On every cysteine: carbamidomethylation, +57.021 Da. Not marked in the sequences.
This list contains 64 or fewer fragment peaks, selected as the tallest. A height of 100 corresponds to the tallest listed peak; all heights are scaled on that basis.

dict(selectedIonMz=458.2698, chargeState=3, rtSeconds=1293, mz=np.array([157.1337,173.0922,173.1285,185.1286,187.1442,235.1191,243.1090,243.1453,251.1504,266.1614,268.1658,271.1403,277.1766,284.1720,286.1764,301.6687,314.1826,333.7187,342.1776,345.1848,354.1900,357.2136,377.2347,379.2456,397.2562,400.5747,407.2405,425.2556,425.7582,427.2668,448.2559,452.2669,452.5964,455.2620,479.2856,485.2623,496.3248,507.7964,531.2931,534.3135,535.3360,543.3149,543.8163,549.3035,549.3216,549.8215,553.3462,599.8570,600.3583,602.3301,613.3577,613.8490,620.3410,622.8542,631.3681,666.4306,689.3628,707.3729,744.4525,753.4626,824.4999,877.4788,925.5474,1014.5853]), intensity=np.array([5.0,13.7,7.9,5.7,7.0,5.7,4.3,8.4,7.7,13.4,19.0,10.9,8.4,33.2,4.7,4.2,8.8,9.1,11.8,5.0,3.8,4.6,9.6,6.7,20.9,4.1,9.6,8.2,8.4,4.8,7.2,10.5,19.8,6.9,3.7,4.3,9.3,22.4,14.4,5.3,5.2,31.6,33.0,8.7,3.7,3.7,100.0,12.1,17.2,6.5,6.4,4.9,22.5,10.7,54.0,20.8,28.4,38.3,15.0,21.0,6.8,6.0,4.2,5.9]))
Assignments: 284.1720 = y2 +HK, 397.2562 = y3 +I, 496.3248 = y4 +V, 553.3462 = y5 +G, 277.1766 = y5 2+, 666.4306 = y6 +L, 333.7187 = y6 2+, 753.4626 = y7 +S, 377.2347 = y7 2+, 824.4999 = y8 +A, 925.5474 = y9 +T, 549.3216 = y11 2+ +TA, 622.8542 = y12 2+ +F, 448.2559 = b4, 549.3035 = b5 +T, 620.3410 = b6 +A, 707.3729 = b7 +S, 354.1900 = b7 2+, 877.4788 = b9 +LG, 613.8490 = b12 2+ +VIH, 266.1614 = y2-H2O, 379.2456 = y3-H2O, 531.2931 = b5-H2O, 602.3301 = b6-H2O, 301.6687 = b6-H2O 2+, 689.3628 = b7-H2O, 345.1848 = b7-H2O 2+, 452.2669 = prec-H2O 3+, 452.5964 = prec-NH3 3+, 173.0922 = int. TA, 251.1504 = int. IH, 357.2136 = int. SLGV, 407.2405 = int. GVIH, 549.8215 = y11 2+ isotope
Candidate sequences: {"KFTATASLGVIHK": "99%"}
Chemical formula: C63H105N17O17 | Error: +0.1 ppm | Share of listed intensity explained: 59% | Precursor neutral mass: 1371.788 Da | Peptide ends: one end was not made by the enzyme | Residues the ladder does not order: T3-A4

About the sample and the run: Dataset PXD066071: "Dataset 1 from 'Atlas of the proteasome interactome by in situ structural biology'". The analysed material came from Homo sapiens. Protein digestion was performed with trypsin. Mass spectrometer: Orbitrap Eclipse.